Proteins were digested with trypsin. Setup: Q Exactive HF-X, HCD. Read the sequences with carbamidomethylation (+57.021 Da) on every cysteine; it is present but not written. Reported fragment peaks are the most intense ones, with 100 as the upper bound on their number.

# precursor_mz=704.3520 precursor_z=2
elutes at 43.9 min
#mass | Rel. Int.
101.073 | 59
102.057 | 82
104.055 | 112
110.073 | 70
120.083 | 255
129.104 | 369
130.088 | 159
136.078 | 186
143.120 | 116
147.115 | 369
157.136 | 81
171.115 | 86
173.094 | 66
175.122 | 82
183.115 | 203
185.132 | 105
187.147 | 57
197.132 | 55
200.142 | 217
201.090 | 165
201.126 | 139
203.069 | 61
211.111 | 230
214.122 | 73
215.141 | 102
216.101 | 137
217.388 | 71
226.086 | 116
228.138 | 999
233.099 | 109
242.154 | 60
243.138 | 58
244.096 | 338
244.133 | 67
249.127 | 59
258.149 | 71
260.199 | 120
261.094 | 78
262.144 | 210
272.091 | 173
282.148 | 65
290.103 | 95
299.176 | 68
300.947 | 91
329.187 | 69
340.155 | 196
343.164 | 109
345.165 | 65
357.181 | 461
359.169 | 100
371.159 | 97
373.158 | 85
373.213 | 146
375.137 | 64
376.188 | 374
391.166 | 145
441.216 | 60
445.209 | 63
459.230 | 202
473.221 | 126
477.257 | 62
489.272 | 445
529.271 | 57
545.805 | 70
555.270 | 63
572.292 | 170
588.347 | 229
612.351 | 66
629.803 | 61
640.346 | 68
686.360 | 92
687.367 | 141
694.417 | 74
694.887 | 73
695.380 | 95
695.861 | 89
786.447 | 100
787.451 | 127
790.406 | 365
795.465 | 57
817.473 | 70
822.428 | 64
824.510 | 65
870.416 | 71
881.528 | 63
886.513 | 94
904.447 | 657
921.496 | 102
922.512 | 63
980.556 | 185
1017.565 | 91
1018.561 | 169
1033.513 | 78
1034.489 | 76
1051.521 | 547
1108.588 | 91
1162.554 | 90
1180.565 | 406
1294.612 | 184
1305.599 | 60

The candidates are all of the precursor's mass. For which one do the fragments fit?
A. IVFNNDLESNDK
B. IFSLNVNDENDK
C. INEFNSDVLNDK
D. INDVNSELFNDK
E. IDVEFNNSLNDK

INEFNSDVLNDK, listed as C.

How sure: 99%
Ions assigned: E immonium at 102.06 | F immonium at 120.08 | y1-H2O at 129.10 | y1-NH3 at 130.09 | y1 at 147.12 | a2 at 200.14 | internal SD at 203.07 | b2-NH3 at 211.11 | internal NE-CO at 216.10 | internal NE-H2O at 226.09 | b2 at 228.14 | internal NE at 244.10 | y2-H2O at 244.13 | y2 at 262.14 | a3 at 329.19 | b3-NH3 at 340.16 | internal LND at 343.16 | b3 at 357.18 | internal NEF-H2O at 373.16 | y3 at 376.19 | internal NEF at 391.17 | y4 at 489.27 | y5 at 588.35 | y7 at 790.41 | y8 at 904.45 | y9-H2O at 1033.51 | y9-NH3 at 1034.49 | y9 at 1051.52 | y10-H2O at 1162.55 | y10 at 1180.57 | y11 at 1294.61